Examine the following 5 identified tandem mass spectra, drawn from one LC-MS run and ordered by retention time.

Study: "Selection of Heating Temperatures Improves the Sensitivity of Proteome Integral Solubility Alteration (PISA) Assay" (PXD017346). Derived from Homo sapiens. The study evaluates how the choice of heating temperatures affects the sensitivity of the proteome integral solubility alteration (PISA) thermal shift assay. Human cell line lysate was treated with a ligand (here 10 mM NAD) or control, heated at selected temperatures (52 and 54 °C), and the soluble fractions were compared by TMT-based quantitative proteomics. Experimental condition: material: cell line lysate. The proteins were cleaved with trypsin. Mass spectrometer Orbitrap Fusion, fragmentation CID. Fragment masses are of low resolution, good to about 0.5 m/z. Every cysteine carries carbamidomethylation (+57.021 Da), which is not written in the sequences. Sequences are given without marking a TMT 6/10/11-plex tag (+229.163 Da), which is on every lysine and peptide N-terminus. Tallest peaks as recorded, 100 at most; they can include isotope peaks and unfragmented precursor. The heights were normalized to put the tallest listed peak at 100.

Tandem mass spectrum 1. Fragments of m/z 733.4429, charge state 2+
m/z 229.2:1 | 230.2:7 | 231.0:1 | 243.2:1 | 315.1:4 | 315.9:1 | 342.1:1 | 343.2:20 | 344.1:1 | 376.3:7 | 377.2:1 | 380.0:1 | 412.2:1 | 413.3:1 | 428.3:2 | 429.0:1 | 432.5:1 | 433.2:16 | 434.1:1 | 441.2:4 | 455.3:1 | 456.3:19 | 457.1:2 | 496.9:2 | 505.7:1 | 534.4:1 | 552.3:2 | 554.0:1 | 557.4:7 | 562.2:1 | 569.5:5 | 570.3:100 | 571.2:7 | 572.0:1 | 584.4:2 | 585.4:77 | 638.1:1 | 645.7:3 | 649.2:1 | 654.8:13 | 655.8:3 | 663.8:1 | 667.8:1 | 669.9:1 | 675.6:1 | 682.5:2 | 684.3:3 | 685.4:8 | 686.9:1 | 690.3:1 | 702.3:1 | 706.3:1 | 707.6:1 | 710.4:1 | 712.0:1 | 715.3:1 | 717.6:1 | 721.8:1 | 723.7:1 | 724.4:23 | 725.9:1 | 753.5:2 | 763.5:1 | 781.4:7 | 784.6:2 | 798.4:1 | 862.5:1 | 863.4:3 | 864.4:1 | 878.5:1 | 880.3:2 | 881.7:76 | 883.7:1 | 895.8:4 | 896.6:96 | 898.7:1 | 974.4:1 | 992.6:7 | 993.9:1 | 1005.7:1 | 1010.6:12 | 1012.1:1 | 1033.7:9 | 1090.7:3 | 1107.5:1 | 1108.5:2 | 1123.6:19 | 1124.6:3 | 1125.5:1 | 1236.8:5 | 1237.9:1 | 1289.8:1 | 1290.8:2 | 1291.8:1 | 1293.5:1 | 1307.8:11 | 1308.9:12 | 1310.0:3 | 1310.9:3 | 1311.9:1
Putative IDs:
  LLEPVDHGK | very high
Error: +0.4 ppm
Bond coverage: 8 of 8
Order not fixed by the main ion series: none
Assigned peaks: 376.3 y1, 433.2 y2, 570.3 y3, 685.4 y4, 881.7 y6, 441.2 y6^2, 1010.6 y7, 1123.6 y8, 343.2 b1, 456.3 b2, 585.4 b3, 682.5 b4, 781.4 b5, 896.6 b6, 1033.7 b7, 1090.7 b8, 552.3 y3-H2O, 863.4 y6-H2O, 992.6 y7-H2O, 496.9 y7-H2O^2, 315.1 a1, 428.3 a2, 557.4 a3, 753.5 a5, 724.4 parent-H2O^2, 377.2 y1 13C, 434.1 y2 13C, 457.1 b2 13C, 571.2 y3 13C, 864.4 y6-H2O 13C, 1124.6 y8 13C

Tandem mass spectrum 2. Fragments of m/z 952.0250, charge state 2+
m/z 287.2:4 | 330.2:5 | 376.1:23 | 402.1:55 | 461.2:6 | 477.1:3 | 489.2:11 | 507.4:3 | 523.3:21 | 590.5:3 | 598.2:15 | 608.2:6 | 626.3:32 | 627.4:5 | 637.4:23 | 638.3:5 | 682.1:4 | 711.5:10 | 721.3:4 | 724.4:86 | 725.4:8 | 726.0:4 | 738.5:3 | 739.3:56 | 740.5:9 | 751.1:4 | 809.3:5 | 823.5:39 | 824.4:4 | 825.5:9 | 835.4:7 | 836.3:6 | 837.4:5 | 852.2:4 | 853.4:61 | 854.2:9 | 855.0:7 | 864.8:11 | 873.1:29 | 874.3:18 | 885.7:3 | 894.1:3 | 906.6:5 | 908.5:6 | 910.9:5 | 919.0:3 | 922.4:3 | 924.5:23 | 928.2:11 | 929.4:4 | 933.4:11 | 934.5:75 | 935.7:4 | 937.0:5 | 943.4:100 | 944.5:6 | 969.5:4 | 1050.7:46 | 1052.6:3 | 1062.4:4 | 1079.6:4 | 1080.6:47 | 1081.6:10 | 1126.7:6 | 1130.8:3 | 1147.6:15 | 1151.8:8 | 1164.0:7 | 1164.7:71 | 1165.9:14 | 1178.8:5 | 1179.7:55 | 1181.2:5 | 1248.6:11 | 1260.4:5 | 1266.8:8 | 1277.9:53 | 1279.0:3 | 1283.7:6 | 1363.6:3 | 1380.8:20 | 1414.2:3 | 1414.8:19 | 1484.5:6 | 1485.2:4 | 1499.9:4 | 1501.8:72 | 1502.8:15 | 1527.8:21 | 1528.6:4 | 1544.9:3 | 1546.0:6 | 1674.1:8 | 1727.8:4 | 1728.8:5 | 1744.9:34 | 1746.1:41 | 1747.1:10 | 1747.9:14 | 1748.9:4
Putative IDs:
  GDSHLNVQVSNFK | very high
Error: -0.6 ppm
Bond coverage: 11 of 12
Order not fixed by the main ion series: V7-Q8
Assigned peaks: 376.1 y1, 523.3 y2, 637.4 y3, 724.4 y4, 823.5 y5, 1050.7 y7, 1164.7 y8, 1277.9 y9, 1414.8 y10, 1501.8 y11, 287.2 b1, 402.1 b2, 489.2 b3, 626.3 b4, 739.3 b5, 853.4 b6, 1080.6 b8, 1179.7 b9, 1266.8 b10, 1380.8 b11, 1527.8 b12, 1147.6 y8-NH3, 608.2 b4-H2O, 721.3 b5-H2O, 835.4 b6-H2O, 1062.4 b8-H2O, 1248.6 b10-H2O, 1363.6 b11-NH3, 461.2 a3, 598.2 a4, 711.5 a5, 825.5 a6, 924.5 a7, 1052.6 a8, 934.5 b7-H2O or y6-NH3, 943.4 parent-H2O^2, 627.4 b4 13C, 638.3 y3 13C, 725.4 y4 13C, 740.5 b5 13C, 824.4 y5 13C, 854.2 b6 13C, 1081.6 b8 13C, 1165.9 y8 13C, 1279.0 y9 13C, 1502.8 y11 13C

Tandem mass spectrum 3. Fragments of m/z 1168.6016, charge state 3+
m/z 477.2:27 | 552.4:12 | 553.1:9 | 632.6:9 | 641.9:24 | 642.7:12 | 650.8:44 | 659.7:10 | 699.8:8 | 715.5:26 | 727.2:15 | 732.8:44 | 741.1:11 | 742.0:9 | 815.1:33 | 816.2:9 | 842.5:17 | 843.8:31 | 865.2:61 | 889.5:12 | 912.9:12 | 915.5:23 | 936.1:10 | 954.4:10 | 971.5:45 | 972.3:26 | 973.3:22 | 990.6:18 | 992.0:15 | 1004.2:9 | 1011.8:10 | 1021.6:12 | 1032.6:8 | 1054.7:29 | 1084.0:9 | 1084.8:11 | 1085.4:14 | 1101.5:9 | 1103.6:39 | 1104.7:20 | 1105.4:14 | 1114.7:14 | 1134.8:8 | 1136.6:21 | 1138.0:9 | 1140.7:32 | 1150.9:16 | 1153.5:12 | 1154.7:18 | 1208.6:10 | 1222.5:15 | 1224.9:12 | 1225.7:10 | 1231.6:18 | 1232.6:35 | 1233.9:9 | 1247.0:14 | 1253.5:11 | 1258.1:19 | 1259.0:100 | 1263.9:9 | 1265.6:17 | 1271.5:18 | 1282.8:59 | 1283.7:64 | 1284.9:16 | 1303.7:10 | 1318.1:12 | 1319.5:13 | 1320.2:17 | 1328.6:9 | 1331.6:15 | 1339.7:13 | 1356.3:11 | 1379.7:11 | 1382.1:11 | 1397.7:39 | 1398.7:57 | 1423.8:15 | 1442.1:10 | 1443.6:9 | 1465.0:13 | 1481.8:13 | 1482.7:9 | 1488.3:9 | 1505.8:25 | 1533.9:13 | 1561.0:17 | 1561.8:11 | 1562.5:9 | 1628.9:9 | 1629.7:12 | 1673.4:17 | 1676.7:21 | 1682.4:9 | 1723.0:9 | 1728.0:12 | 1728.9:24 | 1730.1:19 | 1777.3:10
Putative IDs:
  SALTIQFIQSYFVTDYDPTIEDSYTK | very high
Error: +0.8 ppm
Bond coverage: 12 of 25
Order not fixed by the main ion series: S1-I5, Q6-F7, S10-Y11, T14-Y16, P18-I20, D22-Y24, T25-K26
Assigned peaks: 477.2 y2, 842.5 y5, 971.5 y6, 1282.8 y9, 1397.7 y10, 715.5 b5, 990.6 b7, 1103.6 b8, 1231.6 b9, 1481.8 b11, 1628.9 b12, 815.1 b12^2, 1728.0 b13, 1379.7 y10-H2O, 1084.8 y7 or y16-H2O^2, 1331.6 b21^2 or y20^2, 1104.7 b8 13C, 1482.7 b11 13C

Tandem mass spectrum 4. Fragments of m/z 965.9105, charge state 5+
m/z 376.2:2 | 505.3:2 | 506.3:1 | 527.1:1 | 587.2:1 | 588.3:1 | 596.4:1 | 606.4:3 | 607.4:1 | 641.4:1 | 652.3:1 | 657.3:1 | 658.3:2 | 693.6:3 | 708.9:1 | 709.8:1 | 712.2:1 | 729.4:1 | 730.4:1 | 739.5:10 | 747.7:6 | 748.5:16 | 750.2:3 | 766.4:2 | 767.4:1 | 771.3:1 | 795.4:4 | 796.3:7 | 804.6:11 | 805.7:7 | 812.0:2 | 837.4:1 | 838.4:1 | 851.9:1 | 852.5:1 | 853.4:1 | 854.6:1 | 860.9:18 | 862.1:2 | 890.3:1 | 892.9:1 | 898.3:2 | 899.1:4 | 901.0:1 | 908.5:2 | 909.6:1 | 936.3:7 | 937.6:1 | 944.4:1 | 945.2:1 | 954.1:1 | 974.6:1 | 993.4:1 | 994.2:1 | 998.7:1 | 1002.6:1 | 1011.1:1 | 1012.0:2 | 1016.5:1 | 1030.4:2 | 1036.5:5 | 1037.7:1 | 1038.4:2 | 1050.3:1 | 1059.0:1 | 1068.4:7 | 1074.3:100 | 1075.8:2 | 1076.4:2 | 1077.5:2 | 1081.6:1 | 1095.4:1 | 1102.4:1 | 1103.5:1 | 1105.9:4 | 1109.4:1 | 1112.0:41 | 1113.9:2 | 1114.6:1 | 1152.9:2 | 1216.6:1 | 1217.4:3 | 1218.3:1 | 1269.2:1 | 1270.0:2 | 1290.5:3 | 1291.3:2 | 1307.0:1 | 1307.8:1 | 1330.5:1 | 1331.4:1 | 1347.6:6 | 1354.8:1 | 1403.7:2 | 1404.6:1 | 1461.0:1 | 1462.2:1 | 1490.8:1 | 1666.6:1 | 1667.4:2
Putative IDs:
  SYPGSQLDILIDQGKDDQFLLDGQLLPDNFIAACTEK | high
Error: +0.4 ppm
Bond coverage: 9 of 36
Order not fixed by the main ion series: S1-F19, D22-Q24, L26-I31
Assigned peaks: 376.2 y1, 505.3 y2, 606.4 y3, 766.4 y4, 908.5 y6, 804.6 y12^2, 860.9 y13^2, 1290.5 b19^2, 1403.7 b21^2, 506.3 y2 13C, 607.4 y3 13C, 767.4 y4 13C, 909.6 y6 13C

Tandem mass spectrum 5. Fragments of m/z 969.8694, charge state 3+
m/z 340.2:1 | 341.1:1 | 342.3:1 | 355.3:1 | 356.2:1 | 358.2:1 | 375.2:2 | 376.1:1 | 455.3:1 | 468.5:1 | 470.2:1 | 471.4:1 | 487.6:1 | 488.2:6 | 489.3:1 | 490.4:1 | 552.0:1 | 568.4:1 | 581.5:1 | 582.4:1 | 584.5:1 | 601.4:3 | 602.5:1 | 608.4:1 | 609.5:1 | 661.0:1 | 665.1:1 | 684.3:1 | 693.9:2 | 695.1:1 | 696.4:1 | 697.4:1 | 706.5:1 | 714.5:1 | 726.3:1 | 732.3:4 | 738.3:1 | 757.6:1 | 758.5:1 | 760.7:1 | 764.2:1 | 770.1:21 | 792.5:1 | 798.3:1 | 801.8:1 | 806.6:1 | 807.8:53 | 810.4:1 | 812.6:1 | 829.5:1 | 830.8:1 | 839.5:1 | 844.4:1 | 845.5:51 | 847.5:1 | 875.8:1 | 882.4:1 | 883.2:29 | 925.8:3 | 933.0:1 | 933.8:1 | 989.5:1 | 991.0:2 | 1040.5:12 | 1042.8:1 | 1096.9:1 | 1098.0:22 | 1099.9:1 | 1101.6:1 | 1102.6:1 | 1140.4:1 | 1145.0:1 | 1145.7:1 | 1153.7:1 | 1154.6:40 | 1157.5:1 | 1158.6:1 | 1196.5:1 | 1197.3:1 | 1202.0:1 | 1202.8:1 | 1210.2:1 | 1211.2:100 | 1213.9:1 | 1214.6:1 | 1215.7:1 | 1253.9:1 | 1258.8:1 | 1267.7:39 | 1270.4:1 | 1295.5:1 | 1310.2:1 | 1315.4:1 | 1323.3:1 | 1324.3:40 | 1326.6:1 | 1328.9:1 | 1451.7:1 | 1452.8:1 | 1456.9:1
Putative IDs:
  IVTYPGELLLQGVHDDVDIILLQD | high
Error: +0.7 ppm
Bond coverage: 6 of 23
Order not fixed by the main ion series: I1-D16, L22-D24
Assigned peaks: 375.2 y3, 488.2 y4, 601.4 y5, 991.0 b16^2, 1040.5 b17^2, 1098.0 b18^2, 1154.6 b19^2, 376.1 y3 13C, 489.3 y4 13C, 602.5 y5 13C